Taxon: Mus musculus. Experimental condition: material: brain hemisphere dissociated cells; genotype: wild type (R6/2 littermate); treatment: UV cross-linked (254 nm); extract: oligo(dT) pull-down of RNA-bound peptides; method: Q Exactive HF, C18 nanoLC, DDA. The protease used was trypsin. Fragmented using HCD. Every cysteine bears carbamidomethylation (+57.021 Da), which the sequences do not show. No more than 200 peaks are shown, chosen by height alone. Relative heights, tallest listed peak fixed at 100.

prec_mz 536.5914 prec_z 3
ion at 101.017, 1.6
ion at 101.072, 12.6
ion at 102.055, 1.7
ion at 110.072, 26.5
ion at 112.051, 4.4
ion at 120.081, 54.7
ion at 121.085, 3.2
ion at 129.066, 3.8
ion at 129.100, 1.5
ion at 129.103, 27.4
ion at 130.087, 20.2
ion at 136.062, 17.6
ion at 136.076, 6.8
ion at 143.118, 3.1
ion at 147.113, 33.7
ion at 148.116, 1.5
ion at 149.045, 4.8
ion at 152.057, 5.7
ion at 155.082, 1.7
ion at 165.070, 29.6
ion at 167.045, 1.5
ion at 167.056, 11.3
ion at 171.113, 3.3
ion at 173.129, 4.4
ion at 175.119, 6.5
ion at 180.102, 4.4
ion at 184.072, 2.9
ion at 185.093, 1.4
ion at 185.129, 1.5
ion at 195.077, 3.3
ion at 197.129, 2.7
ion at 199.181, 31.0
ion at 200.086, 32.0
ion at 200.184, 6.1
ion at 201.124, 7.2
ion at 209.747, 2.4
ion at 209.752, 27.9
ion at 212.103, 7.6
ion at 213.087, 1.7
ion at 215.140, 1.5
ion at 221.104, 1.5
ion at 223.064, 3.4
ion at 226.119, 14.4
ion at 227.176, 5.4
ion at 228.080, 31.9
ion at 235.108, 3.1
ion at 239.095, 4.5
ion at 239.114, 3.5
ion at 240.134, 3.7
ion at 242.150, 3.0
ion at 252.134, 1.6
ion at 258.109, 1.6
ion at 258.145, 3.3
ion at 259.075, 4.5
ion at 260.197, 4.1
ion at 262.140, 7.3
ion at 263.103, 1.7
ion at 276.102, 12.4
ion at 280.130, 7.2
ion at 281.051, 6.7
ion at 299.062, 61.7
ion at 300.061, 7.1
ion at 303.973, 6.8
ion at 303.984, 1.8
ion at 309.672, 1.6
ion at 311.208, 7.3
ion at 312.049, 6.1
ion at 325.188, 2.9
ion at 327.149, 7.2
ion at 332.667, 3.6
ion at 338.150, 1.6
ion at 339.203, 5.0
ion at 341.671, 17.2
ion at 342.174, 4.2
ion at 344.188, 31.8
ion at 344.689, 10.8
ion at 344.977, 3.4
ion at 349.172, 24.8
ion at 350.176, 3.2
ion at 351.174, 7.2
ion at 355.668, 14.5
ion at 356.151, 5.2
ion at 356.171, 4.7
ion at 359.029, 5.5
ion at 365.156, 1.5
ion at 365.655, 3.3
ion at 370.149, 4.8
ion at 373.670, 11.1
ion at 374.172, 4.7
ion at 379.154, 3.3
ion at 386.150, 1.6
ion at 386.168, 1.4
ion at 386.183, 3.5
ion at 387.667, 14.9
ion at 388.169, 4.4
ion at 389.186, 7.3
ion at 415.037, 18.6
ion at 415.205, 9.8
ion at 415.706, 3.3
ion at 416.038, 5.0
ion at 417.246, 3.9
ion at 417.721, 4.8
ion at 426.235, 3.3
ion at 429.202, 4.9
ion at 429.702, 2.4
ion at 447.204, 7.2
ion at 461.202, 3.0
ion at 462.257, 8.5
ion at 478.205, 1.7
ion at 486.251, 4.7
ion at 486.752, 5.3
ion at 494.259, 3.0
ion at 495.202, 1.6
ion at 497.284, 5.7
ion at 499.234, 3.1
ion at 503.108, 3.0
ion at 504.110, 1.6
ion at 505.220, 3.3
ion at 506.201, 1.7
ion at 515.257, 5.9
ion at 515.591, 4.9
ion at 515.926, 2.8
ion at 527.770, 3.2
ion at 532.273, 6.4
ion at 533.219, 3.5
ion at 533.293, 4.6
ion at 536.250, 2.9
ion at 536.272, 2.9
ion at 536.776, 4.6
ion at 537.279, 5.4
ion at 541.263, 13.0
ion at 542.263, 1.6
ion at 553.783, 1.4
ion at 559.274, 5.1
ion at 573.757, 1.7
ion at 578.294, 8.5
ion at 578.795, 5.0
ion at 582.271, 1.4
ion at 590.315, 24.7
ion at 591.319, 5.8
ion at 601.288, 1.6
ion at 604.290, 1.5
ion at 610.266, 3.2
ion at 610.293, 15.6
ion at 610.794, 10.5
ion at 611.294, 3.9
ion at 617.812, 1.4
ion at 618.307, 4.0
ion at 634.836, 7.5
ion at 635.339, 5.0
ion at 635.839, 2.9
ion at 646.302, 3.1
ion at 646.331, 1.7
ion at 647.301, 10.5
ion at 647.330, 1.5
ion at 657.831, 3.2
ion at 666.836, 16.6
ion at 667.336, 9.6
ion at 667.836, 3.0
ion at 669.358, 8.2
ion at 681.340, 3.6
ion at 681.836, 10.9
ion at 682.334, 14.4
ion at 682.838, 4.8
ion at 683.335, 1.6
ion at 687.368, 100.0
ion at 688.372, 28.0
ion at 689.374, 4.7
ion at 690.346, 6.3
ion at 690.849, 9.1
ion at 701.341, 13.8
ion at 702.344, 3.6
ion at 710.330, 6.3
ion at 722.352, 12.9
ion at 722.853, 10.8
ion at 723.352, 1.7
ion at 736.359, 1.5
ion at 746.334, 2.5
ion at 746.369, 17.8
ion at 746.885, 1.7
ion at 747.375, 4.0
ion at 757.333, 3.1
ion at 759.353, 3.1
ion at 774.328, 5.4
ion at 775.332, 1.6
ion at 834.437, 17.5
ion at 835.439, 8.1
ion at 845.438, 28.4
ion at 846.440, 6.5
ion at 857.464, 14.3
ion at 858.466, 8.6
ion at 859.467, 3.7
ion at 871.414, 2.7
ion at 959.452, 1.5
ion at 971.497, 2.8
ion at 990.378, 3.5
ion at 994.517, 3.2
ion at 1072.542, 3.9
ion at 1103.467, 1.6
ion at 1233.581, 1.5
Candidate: M[+15.9949]QIM[+15.9949]THFPGAISDK [99%]
Mods: oxidation on M1 and oxidation on M4
Chemical formula: C69H110N18O22S2
Calculated mass: 1606.7484 Da
Error: +2.5 ppm
Intensity explained: 48%
Cleavages seen: 12 of 13
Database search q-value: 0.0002
Protein match: D-beta-hydroxybutyrate dehydrogenase, mitochondrial (Bdh1, Q80XN0)
Organism: Mus musculus
Measured neutral mass: 1606.752 Da
Residues whose order the peaks leave open: M1-Q2
What each peak is:
147.113 → y1
262.140 → y2
349.172 → y3
462.257 → y4
533.293 → y5
590.315 → y6
687.368 → y7
344.188 → y7^2
834.437 → y8
417.721 → y8^2
971.497 → y9
486.251 → y9^2
1072.542 → y10
610.293 → y11^2
666.836 → y12^2
276.102 → b2
389.186 → b3
774.328 → b6
387.667 → b6^2
461.202 → b7^2
573.757 → b10^2
129.103 → y1-18
130.087 → y1-17
258.145 → y5-18^2
669.358 → y7-18
527.770 → y10-18^2
578.294 → y11-64^2
601.288 → y11-18^2
634.836 → y12-64^2
657.831 → y12-18^2
722.352 → y13-17^2
212.103 → b2-64
259.075 → b2-17
325.188 → b3-64
710.330 → b6-64
379.154 → b6-17^2
746.334 → a6
515.257 → prec-64^3
226.119 → int(PGA)
242.150 → int(GAI)
339.203 → int(PGAI)
386.150 → int(M[+15.9949]TH)
386.183 → int(THF)
426.235 → int(PGAIS)
499.234 → int(IM[+15.9949]TH)
533.219 → int(M[+15.9949]THF)
541.263 → int(PGAISD)
101.072 → imm(Q)
110.072 → imm(H)
120.081 → imm(F)
121.085 → imm(F) 13C
148.116 → y1 13C
344.689 → y7^2 13C
350.176 → y3 13C
388.169 → b6^2 13C
486.752 → y9^2 13C
515.591 → prec-64^3 13C
515.926 → prec-64^3 13C2
542.263 → int(PGAISD) 13C
578.795 → y11-64^2 13C
591.319 → y6 13C
610.794 → y11^2 13C
611.294 → y11^2 13C2
635.339 → y12-64^2 13C
635.839 → y12-64^2 13C2
667.336 → y12^2 13C
667.836 → y12^2 13C2
688.372 → y7 13C
689.374 → y7 13C2
722.853 → y13-17^2 13C
723.352 → y13-17^2 13C2
775.332 → b6 13C
835.439 → y8 13C